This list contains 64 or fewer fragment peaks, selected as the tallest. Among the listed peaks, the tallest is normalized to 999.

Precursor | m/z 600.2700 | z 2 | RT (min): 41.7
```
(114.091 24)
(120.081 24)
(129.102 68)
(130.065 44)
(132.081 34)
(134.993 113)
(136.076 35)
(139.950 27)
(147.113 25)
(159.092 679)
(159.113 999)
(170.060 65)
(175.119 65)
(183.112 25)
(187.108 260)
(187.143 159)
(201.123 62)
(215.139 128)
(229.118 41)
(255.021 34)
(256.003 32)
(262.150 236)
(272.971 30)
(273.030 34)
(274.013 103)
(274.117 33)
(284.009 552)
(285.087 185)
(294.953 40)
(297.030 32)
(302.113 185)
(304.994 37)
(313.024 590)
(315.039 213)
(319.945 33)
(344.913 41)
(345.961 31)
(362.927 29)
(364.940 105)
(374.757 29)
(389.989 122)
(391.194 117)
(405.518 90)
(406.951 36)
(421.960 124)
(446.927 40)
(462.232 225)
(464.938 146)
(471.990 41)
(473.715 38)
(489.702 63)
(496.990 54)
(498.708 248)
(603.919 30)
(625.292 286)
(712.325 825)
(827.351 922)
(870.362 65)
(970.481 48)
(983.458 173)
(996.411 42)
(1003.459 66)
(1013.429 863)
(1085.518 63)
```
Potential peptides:
1. SVWDSYAESR	confident, 99%
Modified residues: none
Chemical formula: C52H74N14O19
Calculated monoisotopic mass: 1198.5255 Da
Precursor error: -0.0 ppm
Backbone bonds with an ion: 8 of 9
From protein: tRNA (32-2'-O)-methyltransferase regulator THADA (THADA, Q6YHU6)
Protein positions: 1933-1942
Taxon: Homo sapiens
Observed mass: 1198.525 Da
Assigned peaks:
```
(114.091 24) [n/a]
(120.081 24) [n/a]
(129.102 68) [n/a]
(130.065 44) [n/a]
(132.081 34) [n/a]
(134.993 113) [n/a]
(136.076 35) [Y immonium]
(139.950 27) [n/a]
(147.113 25) [n/a]
(159.092 679) [W immonium]
(159.113 999) [a2]
(170.060 65) [n/a]
(175.119 65) [y1]
(183.112 25) [n/a]
(187.108 260) [b2]
(187.143 159) [n/a]
(201.123 62) [n/a]
(215.139 128) [n/a]
(229.118 41) [n/a]
(255.021 34) [n/a]
(256.003 32) [n/a]
(262.150 236) [y2]
(272.971 30) [n/a]
(273.030 34) [n/a]
(274.013 103) [n/a]
(274.117 33) [int. WD-CO]
(284.009 552) [n/a]
(285.087 185) [n/a]
(294.953 40) [n/a]
(297.030 32) [n/a]
(302.113 185) [int. WD]
(304.994 37) [n/a]
(313.024 590) [n/a]
(315.039 213) [n/a]
(319.945 33) [n/a]
(344.913 41) [n/a]
(345.961 31) [n/a]
(362.927 29) [n/a]
(364.940 105) [n/a]
(374.757 29) [n/a]
(389.989 122) [n/a]
(391.194 117) [y3]
(405.518 90) [n/a]
(406.951 36) [n/a]
(421.960 124) [n/a]
(446.927 40) [n/a]
(462.232 225) [y4]
(464.938 146) [n/a]
(471.990 41) [n/a]
(473.715 38) [n/a]
(489.702 63) [n/a]
(496.990 54) [n/a]
(498.708 248) [y8-NH3^2]
(603.919 30) [n/a]
(625.292 286) [y5]
(712.325 825) [y6]
(827.351 922) [y7]
(870.362 65) [n/a]
(970.481 48) [n/a]
(983.458 173) [n/a]
(996.411 42) [y8-NH3]
(1003.459 66) [n/a]
(1013.429 863) [y8]
(1085.518 63) [n/a]
```

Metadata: Source organism: Homo sapiens. Precursors were fragmented using HCD.